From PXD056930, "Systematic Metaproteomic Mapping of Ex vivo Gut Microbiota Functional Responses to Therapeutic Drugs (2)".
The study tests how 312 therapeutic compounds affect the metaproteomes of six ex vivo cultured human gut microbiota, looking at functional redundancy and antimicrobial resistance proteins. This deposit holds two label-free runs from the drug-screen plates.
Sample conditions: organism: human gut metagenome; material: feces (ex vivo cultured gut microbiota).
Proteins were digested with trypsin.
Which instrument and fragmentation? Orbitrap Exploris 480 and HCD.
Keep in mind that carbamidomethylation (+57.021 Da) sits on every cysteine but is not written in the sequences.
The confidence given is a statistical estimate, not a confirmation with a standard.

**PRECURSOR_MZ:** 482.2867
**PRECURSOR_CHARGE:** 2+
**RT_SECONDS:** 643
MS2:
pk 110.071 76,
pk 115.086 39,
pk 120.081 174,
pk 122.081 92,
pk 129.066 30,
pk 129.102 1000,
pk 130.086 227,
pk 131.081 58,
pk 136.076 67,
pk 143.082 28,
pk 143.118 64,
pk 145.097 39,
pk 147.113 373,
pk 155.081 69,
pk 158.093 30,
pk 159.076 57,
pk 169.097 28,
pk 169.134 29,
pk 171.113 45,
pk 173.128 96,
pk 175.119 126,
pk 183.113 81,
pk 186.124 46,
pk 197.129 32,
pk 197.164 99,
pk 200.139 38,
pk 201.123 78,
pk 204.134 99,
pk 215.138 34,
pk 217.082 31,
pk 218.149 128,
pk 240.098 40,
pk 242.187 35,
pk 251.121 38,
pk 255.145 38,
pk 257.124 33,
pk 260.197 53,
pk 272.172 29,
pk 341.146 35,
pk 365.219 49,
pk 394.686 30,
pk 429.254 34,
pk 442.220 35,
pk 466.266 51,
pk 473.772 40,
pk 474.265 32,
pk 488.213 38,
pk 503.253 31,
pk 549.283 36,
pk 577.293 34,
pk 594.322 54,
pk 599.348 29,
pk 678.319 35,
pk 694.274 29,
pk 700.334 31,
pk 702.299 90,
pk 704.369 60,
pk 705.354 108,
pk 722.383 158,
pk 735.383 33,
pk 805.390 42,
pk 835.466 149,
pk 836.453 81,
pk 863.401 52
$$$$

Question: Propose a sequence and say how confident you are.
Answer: KIQQTFAK
ID confidence: 0.99
Not ruled out: -

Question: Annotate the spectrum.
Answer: 120.08 = Imm-F, 129.10 = y1-H2O, 130.09 = y1-NH3, 147.11 = y1, 200.14 = y2-H2O, 201.12 = y2-NH3, 218.15 = y2, 242.19 = b2, 365.22 = y3, 466.27 = y4, 473.77 = precursor-NH3^2, 577.29 = y5-NH3, 594.32 = y5, 599.35 = b5, 704.37 = y6-H2O, 705.35 = y6-NH3, 722.38 = y6, 835.47 = y7

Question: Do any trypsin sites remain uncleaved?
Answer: 1; cleavage was missed after K1.

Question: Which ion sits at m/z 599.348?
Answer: The ion observed at m/z 599.348 is b5. It represents the first 5 residues (KIQQT), charge 1+.

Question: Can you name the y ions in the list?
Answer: y1, y2, y3, y4, y5, y6 and y7.

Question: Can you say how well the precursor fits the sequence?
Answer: The error is +4.1 ppm relative to the theoretical m/z of 482.2847.